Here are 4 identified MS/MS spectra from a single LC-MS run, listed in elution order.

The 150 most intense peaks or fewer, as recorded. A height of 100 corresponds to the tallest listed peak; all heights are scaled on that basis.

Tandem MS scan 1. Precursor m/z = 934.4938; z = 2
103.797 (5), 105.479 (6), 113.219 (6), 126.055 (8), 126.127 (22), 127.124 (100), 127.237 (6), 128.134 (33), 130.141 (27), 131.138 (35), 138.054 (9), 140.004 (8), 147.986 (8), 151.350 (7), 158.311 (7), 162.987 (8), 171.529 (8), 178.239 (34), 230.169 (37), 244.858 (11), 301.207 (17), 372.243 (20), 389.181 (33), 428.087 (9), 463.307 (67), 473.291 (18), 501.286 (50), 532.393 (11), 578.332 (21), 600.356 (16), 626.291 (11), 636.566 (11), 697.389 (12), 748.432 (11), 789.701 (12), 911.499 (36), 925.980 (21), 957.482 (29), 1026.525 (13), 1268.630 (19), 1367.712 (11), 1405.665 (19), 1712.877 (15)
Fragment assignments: 126.127 reporter, 127.124 reporter, 128.134 reporter, 130.141 reporter, 131.138 reporter, 230.169 cleaved tag, 301.207 b1, 372.243 b2, 463.307 y2, 473.291 a3, 501.286 b3, 578.332 y3, 600.356 b4, 748.432 y5, 911.499 y6, 925.980 parent-NH3²⁺, 957.482 b7, 1026.525 y7, 1268.630 y9, 1367.712 y10, 1405.665 b11
Possible identities:
1) (+229.16)-AAEVNQDYGLDSK(+229.16) 0.99

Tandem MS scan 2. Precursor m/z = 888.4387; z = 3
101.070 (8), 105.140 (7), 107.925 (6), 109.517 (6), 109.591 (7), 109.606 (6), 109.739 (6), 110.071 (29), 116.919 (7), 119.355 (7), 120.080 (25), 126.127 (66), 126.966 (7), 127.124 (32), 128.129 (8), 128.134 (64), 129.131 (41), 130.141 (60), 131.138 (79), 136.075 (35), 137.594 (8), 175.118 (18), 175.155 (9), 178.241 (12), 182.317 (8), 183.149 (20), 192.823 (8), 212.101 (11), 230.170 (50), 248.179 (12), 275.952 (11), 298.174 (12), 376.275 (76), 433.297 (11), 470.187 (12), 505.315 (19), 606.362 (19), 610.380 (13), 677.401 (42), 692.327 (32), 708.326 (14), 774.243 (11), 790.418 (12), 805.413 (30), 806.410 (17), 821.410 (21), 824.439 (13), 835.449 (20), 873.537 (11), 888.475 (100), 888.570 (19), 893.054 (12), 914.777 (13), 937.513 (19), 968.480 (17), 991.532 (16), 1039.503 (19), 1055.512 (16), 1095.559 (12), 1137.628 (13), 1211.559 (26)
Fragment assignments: 126.127 reporter, 127.124 reporter, 128.129 reporter, 128.134 reporter, 129.131 reporter, 130.141 reporter, 131.138 reporter, 136.075 Imm-Y, 230.170 cleaved tag, 298.174 internal PIS, 376.275 y1, 505.315 y2, 606.362 y3, 677.401 y4, 692.327 b4, 805.413 b5, 806.410 b5 M+1, 824.439 y5, 937.513 y6, 968.480 b6, 1039.503 b7, 1211.559 b9
Possible identities:
1) (+229.16)-MMAEIYAN(+0.98)GPISC(+57.02)GIM(+15.99)ATEK(+229.16) as its M+1 isotope 0.90

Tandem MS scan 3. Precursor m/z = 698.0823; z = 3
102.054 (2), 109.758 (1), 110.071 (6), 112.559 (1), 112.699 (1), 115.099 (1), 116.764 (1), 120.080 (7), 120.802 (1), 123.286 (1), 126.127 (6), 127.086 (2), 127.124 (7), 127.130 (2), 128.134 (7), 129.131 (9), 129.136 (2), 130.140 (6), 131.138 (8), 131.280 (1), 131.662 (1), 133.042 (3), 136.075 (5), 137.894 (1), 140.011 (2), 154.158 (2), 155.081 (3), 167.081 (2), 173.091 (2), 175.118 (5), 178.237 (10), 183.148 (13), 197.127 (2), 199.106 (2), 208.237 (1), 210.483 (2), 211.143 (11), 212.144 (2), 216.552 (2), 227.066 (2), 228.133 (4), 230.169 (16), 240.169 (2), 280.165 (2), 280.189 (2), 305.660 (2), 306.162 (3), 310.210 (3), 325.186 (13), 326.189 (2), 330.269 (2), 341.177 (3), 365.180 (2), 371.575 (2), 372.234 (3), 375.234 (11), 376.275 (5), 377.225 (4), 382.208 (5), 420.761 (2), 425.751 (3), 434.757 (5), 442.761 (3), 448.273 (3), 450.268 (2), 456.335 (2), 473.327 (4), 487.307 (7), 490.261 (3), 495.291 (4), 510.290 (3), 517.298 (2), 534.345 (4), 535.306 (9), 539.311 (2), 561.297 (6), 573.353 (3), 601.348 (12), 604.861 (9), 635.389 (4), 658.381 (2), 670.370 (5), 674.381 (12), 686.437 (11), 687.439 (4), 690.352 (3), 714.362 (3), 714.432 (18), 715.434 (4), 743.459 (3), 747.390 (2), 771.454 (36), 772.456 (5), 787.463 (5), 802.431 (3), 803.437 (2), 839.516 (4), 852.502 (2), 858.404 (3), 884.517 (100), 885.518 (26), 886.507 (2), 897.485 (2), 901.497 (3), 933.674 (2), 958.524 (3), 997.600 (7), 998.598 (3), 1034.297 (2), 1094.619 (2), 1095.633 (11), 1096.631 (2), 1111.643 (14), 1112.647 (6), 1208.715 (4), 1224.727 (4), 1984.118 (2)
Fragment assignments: 102.054 Imm-E, 126.127 reporter, 127.086 internal GP-CO, 127.124 reporter, 127.130 reporter, 128.134 reporter, 129.131 reporter, 129.136 reporter, 130.140 reporter, 131.138 reporter, 155.081 internal GP, 175.118 y1, 183.148 internal PL-CO, 211.143 internal PL, 212.144 internal PL M+1, 228.133 internal LN, 230.169 cleaved tag, 325.186 internal PLN, 326.189 internal PLN M+1, 330.269 a1, 375.234 y3, 377.225 b6-H2O²⁺, 382.208 internal GPLN, 425.751 b7-H2O²⁺, 434.757 b7²⁺, 442.761 y8²⁺, 487.307 b2, 490.261 y4, 510.290 internal PLLAD, 539.311 b9-H2O²⁺, 561.297 y5, 573.353 a4, 601.348 b4, 604.861 b10²⁺, 674.381 y6, 686.437 a5, 687.439 a5 M+1, 714.432 b5, 715.434 b5 M+1, 743.459 a6, 771.454 b6, 772.456 b6 M+1, 787.463 y7, 884.517 y8, 885.518 y8 M+1, 997.600 y9, 998.598 y9 M+1, 1094.619 y10-NH3, 1095.633 b9, 1096.631 b9 M+1, 1111.643 y10, 1112.647 y10 M+1, 1208.715 b10, 1224.727 y11
Possible identities:
1) K(+229.16)EGGLGPLNIPLLADVTR 0.99

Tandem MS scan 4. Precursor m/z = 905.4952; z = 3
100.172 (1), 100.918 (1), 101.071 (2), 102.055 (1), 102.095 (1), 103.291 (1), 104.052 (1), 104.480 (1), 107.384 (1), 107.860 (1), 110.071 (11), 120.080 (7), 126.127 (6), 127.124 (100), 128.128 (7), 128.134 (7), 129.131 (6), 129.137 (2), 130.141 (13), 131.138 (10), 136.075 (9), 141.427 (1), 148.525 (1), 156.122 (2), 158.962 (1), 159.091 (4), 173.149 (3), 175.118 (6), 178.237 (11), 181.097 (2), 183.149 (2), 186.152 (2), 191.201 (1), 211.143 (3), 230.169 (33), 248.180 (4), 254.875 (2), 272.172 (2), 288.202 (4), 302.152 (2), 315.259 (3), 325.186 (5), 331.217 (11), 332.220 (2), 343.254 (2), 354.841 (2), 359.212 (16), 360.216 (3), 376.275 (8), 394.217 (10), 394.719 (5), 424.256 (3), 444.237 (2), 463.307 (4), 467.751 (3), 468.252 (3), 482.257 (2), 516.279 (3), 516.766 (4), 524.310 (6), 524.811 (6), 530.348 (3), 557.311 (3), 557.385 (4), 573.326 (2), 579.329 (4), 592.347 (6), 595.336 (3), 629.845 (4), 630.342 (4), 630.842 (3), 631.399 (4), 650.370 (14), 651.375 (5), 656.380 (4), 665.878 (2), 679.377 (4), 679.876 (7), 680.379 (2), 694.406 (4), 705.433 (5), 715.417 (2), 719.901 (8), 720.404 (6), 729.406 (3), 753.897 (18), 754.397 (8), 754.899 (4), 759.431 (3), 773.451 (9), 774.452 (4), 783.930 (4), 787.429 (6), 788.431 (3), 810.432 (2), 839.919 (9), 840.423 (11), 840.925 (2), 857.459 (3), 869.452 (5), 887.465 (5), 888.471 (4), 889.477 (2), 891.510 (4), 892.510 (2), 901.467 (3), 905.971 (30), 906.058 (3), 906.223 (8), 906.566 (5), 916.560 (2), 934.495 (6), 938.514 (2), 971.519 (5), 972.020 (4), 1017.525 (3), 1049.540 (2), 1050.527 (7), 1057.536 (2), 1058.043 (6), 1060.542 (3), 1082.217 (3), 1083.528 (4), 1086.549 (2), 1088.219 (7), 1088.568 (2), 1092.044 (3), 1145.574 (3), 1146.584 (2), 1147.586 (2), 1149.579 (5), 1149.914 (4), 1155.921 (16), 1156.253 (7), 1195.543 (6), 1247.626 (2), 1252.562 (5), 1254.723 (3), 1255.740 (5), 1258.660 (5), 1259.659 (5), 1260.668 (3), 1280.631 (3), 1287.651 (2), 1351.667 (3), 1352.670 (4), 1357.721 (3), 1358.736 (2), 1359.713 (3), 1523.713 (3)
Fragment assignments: 101.071 Imm-Q, 102.055 Imm-E, 110.071 Imm-H, 120.080 Imm-F, 126.127 reporter, 127.124 reporter, 128.128 reporter, 128.134 reporter, 129.131 reporter, 129.137 reporter, 130.141 reporter, 131.138 reporter, 136.075 Imm-Y, 175.118 y1, 230.169 cleaved tag, 288.202 y2, 325.186 internal PIN, 394.217 b5²⁺, 394.719 b5²⁺ M+1, 424.256 internal PINV, 467.751 b6²⁺, 468.252 b6²⁺ M+1, 516.279 b7²⁺, 579.329 b3, 629.845 b9²⁺, 630.342 b9²⁺ M+1, 630.842 b9²⁺ M+2, 650.370 b4, 651.375 b4 M+1, 679.377 b10²⁺, 679.876 b10²⁺ M+1, 680.379 b10²⁺ M+2, 719.901 b11-H2O²⁺, 720.404 b11-H2O²⁺ M+1, 759.431 a5, 773.451 y7, 774.452 y7 M+1, 787.429 b5, 788.431 b5 M+1, 934.495 b6, 971.519 b15²⁺, 972.020 b15²⁺ M+1, 1017.525 y9, 1145.574 y10, 1146.584 y10 M+1, 1147.586 y10 M+2
Possible identities:
1) (+229.16)-SVYAHFPINVVIQEN(+0.98)GSLVEIR 0.95

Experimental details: organism=Felis catus. The sample: material: kidney cortex. Digestion protease: trypsin. The measurements were made on Orbitrap Fusion Lumos.